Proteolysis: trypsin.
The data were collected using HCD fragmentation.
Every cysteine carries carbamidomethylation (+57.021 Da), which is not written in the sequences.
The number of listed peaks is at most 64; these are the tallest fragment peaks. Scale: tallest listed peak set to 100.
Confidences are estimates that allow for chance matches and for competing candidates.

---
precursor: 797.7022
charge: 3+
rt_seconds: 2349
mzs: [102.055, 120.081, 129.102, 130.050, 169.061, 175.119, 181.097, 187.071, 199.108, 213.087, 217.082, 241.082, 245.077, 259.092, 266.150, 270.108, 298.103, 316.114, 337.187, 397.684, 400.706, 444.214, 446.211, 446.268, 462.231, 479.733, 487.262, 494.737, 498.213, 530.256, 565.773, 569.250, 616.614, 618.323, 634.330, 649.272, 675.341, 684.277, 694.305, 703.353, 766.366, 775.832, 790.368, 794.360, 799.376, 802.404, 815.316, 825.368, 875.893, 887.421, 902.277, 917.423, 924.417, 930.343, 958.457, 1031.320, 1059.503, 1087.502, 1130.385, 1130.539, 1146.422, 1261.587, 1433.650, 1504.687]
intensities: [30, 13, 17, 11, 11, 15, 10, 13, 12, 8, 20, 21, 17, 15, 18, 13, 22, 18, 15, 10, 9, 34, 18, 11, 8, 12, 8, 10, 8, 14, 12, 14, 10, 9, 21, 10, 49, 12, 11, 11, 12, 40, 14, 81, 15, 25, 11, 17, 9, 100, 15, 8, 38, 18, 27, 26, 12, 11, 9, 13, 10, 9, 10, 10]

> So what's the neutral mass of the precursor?
Take the m/z, subtract 1.00728, multiply what remains by 3, and you get 2390.085 Da.

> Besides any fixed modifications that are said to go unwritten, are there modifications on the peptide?
None.

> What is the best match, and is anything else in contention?
RASTAFCPPAASSEAPDGPSSTAR [99%]

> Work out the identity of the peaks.
imm. E	102.06
imm. F	120.08
y1	175.12
internal PD	213.09
internal SE	217.08
internal PPA	266.15
internal PDG	270.11
internal PPAA	337.19
b7^2	397.68
y9^2	444.21
b8^2	446.21
y10^2	479.73
b5	487.26
b9^2	494.74
b10^2	530.26
b11^2	565.77
y6	618.32
b6	634.33
y7	675.34
a7	766.37
y8	790.37
b7	794.36
y17^2	799.38
y9	887.42
y10	958.46
b10	1059.50
y11	1087.50
b11	1130.54
b14	1433.65
b15	1504.69

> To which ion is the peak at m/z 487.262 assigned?
Identity of m/z 487.262: b5 - the first 5 residues (RASTA), charge 1+.